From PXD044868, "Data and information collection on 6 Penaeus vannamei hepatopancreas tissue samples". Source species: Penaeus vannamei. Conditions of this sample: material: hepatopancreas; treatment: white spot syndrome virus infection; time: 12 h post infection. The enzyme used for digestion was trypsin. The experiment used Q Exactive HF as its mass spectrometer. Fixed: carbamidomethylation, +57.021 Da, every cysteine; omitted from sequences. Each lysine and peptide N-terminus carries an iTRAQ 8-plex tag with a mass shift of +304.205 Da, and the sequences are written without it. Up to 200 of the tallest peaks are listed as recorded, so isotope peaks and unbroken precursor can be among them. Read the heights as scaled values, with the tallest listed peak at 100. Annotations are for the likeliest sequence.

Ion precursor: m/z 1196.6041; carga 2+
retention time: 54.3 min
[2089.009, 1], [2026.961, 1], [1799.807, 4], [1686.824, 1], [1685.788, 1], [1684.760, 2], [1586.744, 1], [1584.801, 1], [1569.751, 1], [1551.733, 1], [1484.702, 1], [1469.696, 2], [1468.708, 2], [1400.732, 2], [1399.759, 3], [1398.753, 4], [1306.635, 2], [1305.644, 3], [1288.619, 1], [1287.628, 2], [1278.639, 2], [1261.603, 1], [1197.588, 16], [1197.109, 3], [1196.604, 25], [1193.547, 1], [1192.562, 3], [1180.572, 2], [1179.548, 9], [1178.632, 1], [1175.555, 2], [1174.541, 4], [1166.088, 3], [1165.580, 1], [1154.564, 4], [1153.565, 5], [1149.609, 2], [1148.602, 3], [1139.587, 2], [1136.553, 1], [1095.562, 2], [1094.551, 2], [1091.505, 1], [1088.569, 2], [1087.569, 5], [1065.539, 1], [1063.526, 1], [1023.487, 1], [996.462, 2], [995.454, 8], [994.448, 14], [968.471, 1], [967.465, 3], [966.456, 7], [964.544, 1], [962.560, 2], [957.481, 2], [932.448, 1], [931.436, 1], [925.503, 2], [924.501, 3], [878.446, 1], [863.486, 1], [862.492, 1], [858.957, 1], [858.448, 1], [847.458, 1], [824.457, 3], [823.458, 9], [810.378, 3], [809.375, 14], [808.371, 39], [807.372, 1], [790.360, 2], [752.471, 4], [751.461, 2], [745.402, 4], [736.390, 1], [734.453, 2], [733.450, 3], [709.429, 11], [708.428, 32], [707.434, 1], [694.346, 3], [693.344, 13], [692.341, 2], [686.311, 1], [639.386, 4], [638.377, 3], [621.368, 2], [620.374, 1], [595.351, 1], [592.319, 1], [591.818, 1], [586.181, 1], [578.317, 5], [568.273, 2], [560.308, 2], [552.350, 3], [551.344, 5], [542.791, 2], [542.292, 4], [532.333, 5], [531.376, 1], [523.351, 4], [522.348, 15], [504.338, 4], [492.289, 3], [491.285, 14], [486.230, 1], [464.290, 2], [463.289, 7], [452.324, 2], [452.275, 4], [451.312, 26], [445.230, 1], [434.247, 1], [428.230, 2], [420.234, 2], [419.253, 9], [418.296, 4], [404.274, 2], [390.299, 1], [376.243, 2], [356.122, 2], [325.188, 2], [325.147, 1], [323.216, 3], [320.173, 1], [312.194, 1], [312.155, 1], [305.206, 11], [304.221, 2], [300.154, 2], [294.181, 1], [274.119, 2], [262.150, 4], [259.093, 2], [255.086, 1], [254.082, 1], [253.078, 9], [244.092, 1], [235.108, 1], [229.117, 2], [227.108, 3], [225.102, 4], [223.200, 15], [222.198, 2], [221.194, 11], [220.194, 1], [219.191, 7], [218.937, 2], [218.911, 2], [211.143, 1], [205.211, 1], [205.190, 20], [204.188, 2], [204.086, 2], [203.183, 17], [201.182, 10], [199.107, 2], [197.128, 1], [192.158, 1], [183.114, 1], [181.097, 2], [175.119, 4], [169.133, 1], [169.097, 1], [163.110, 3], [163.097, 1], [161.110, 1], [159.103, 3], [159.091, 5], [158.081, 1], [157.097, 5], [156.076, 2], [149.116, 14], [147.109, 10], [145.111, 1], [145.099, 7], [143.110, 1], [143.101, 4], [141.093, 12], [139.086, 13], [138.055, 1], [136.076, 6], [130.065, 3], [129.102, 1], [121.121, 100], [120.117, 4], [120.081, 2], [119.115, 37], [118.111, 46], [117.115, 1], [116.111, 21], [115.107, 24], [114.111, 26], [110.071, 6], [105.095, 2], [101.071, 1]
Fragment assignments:
reporter	114.111
reporter	115.107
reporter	116.111
reporter	117.115
reporter	118.111
reporter	119.115
reporter	120.117
reporter	121.121
imm Y	136.076
imm W	159.091
y1	451.312
a1	463.289
a1 M+1	464.290
b1	491.285
b1 M+1	492.289
y2-18	504.338
y2	522.348
y2 M+1	523.351
b2-18	560.308
b2	578.317
y7-18^2	591.818
y7-17^2	592.319
b3	693.344
b3 M+1	694.346
y3	708.428
y3 M+1	709.429
b4-18	790.360
b4	808.371
b4 M+1	809.375
b4 M+2	810.378
y4	823.458
y4 M+1	824.457
y5	924.501
y5 M+1	925.503
a5	966.456
a5 M+1	967.465
a5 M+2	968.471
b5	994.448
b5 M+1	995.454
b5 M+2	996.462
y6	1087.569
y6 M+1	1088.569
b6	1091.505
b7-18	1174.541
b7	1192.562
parent^2	1196.604
parent^2 M+1	1197.109
b8-18	1287.628
b8	1305.644
y9	1398.753
y9 M+1	1399.759
b9	1468.708
b10-18	1551.733
b10	1569.751
y10	1584.801
b11	1684.760
ID: WSDDWPTIYTN[+0.9840]WAK
P(correct): 0.99
Elemental formula: C99[13C]14H158N24[15N]2O31
Theoretical neutral mass: 2391.1997 Da
Error: -2.5 ppm
Bonds covered: 13 of 13
Source protein: Putative macrophage mannose receptor 1-like (C7M84_018273, A0A423SHW6)
Position in protein: 236-249
Protein's organism: Penaeus vannamei
Observed mass: 2391.194 Da
Residues whose order the peaks leave open: none